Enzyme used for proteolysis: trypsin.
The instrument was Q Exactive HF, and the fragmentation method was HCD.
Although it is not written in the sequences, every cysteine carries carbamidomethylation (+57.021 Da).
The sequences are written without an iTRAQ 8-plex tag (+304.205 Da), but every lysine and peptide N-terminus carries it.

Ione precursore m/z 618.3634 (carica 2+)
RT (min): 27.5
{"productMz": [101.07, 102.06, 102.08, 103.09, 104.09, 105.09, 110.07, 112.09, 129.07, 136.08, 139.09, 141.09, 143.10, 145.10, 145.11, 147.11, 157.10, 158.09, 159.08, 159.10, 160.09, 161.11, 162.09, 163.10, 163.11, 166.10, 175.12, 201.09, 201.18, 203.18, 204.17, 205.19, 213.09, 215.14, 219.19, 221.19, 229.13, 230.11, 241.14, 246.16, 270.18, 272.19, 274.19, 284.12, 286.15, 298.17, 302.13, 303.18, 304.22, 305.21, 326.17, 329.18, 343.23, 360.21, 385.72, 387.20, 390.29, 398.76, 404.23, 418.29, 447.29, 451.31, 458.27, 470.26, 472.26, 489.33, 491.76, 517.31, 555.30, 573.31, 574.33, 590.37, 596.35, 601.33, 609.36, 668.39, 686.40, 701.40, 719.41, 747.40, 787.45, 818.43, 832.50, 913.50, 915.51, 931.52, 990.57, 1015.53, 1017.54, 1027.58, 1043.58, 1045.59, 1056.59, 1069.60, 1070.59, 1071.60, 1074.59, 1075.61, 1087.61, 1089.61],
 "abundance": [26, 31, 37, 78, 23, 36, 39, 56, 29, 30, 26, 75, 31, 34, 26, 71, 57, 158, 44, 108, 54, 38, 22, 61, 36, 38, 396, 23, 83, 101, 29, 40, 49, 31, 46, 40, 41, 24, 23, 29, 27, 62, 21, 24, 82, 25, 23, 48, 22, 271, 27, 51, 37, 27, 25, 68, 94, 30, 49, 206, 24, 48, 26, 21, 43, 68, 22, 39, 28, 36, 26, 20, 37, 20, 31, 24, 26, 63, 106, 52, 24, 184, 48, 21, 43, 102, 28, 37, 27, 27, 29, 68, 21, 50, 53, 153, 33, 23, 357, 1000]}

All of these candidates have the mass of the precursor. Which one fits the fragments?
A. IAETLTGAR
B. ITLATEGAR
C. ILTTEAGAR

A
Matched ions (b and y): 12 for A, 6 for B and 6 for C.

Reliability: very high, 99%
Fragment ions: 102.06 E immonium; 112.09 R-NH3 immonium; 158.09 y1-NH3+; 175.12 y1+; 229.13 y2-NH3+; 230.11 int TGA; 246.16 y2+; 284.12 int AET-H2O; 286.15 y3-NH3+; 302.13 int AET; 303.18 y3+; 387.20 y4-NH3+; 390.29 a1+; 404.23 y4+; 418.29 b1+; 489.33 b2+; 517.31 y5+; 590.37 a3+; 601.33 y6-NH3+; 609.36 precursor-H2O++; 701.40 b4-H2O+; 719.41 b4+; 747.40 y7+; 818.43 y8+; 832.50 b5+; 990.57 b7+